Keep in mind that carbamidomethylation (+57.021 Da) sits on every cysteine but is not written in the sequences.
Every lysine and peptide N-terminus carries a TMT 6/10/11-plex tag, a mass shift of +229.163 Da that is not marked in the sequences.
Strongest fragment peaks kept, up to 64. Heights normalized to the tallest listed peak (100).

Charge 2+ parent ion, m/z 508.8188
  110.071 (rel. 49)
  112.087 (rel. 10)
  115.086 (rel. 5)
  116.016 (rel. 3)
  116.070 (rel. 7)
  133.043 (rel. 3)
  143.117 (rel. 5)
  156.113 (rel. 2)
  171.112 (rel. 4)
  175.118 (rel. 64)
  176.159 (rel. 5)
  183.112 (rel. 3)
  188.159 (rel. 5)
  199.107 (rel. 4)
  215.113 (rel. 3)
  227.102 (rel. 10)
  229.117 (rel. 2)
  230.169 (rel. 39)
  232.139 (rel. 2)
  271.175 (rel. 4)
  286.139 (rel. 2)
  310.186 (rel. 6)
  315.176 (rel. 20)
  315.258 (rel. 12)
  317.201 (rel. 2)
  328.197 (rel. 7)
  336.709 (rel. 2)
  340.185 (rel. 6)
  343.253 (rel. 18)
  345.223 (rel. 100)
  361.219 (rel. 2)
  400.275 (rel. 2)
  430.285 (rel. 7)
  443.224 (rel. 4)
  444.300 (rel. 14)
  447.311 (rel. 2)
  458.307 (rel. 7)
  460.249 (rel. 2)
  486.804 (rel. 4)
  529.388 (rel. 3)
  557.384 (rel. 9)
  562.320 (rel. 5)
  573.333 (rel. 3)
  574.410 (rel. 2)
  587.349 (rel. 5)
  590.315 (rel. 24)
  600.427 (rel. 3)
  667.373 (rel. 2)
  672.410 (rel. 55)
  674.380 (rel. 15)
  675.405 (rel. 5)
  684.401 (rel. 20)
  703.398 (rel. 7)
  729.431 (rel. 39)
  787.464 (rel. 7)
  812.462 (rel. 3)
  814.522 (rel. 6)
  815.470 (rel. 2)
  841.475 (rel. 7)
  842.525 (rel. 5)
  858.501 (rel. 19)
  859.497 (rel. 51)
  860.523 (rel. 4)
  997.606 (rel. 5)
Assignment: ITLDGLR
Confidence: 50%
Runners-up: ITIDGIR [50%]
The I/L forms fit the peaks equally well.
Observed mass: 1015.623 Da
Peak labels (first sequence): 175.12 [y1]; 345.22 [y3]; 460.25 [y4]; 573.33 [y5]; 674.38 [y6]; 343.25 [b1]; 444.30 [b2]; 557.38 [b3]; 672.41 [b4]; 729.43 [b5]; 271.18 [y2-NH3]; 328.20 [y3-NH3]; 443.22 [y4-NH3]; 315.26 [a1]; 529.39 [a3]; 143.12 [GL-CO internal]; 171.11 [GL internal]; 229.12 [LD internal]; 286.14 [LDG internal]; 112.09 [imm. R-NH3]; 230.17 [intact tag]

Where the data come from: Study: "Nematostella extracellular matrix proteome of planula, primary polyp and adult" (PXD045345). Source species: Nematostella vectensis. Sample details: material: decellularized mesoglea (extracellular matrix). Peptides were produced with trypsin as the protease. The mass spectrometer used for acquisition was Q Exactive.